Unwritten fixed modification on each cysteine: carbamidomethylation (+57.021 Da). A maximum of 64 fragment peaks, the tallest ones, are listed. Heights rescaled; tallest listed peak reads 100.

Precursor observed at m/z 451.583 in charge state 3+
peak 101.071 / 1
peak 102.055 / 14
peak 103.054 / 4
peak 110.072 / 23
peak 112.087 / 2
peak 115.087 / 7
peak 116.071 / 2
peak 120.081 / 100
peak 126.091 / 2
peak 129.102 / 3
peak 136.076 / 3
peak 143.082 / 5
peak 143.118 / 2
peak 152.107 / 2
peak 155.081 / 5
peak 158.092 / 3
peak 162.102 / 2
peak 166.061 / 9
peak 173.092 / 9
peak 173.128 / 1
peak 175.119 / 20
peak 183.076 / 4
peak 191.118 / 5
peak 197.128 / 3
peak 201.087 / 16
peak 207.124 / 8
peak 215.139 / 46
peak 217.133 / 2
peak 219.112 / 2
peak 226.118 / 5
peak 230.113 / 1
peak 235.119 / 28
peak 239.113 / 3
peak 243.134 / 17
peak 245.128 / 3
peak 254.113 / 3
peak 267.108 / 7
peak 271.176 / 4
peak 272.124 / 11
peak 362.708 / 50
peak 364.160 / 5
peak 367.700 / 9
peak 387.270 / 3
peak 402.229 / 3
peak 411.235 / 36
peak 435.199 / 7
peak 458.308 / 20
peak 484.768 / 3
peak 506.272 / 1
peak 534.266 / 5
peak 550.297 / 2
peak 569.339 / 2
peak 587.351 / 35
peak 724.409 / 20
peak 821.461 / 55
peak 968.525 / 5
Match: LEAAFPHEAVIR [99%]
Mods: none
Chemical formula: C62H97N17O17
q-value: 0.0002
Order taken from the database: L1-E2, V10-I11
Peak identities: imm. E (102.055) | imm. H (110.072) | imm. R-NH3 (112.087) | internal AA-CO (115.087) | imm. F (120.081) | internal AA (143.082) | y1-NH3 (158.092) | internal EA-CO (173.092) | y1 (175.119) | internal EA-H2O (183.076) | internal AF-CO (191.118) | internal EA (201.087) | internal PH-CO (207.124) | a2 (215.139) | internal FP-CO (217.133) | internal AF (219.112) | internal PH (235.119) | internal HE-CO (239.113) | b2 (243.134) | internal FP (245.128) | internal EAA-H2O (254.113) | internal HE (267.108) | y2-NH3 (271.176) | internal EAA (272.124) | y6 2+ (362.708) | internal PHE (364.160) | y3 (387.270) | y7-H2O 2+ (402.229) | y7 2+ (411.235) | internal PHEA (435.199) | y4 (458.308) | y8 2+ (484.768) | internal PHEAV (534.266) | y5-H2O (569.339) | y5 (587.351) | y6 (724.409) | y7 (821.461) | y8 (968.525)

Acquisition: Sample origin: Synechococcus elongatus PCC 7942 = FACHB-805. Sample conditions: strain: PCC 7942; material: isolated thylakoid membranes; genotype: wild type; medium: BG11; treatment: growth light (40 µmol photons m-2 s-1); time: 14 days. Protease used: trypsin. Mass spectrometer used: Q Exactive.